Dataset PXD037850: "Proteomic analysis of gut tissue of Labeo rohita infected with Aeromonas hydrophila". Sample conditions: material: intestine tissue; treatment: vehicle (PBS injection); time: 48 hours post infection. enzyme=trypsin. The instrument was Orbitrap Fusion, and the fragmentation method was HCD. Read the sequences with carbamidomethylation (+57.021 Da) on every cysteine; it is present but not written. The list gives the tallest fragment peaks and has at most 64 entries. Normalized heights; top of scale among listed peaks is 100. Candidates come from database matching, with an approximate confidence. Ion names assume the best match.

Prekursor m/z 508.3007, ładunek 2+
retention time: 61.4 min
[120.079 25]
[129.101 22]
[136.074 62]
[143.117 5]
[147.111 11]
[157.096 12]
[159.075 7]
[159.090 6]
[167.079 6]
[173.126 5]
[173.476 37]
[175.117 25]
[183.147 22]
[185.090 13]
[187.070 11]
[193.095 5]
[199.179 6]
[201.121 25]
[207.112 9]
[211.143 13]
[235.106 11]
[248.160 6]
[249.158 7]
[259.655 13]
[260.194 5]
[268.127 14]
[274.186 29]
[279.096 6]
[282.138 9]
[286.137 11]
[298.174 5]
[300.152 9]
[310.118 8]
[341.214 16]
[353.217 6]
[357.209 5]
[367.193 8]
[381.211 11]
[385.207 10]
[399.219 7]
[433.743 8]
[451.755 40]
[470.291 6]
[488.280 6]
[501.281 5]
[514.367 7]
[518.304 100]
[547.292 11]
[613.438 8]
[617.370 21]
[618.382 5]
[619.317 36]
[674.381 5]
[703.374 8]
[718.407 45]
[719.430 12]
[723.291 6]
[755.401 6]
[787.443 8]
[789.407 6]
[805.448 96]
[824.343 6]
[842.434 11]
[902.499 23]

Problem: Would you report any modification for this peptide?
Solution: No, none to report.

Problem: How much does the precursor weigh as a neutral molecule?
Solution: With 1.00728 as the proton mass, (m/z − 1.00728) × 2 = 1014.587 Da.

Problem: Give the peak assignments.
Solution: 175.117 y1 +R | 518.304 y4 +PVF | 259.655 y4++ | 617.370 y5 +V | 805.448 y7 +ST | 902.499 y8 +P | 451.755 y8++ | 211.143 b2 +LP | 298.174 b3 +S | 399.219 b4 +T | 501.281 y4-NH3 | 787.443 y7-H2O | 381.211 b4-H2O | 183.147 a2 | 157.096 int(PS-CO) | 167.079 int(PS-H2O) | 173.126 int(TV-CO) | 185.090 int(PS) | 201.121 int(TV) | 268.127 int(PST-H2O) | 286.137 int(PST) | 385.207 int(PSTV) | 120.079 immonium F

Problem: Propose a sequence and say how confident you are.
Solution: LPSTVPVFR
Match confidence: confident
Not ruled out: none close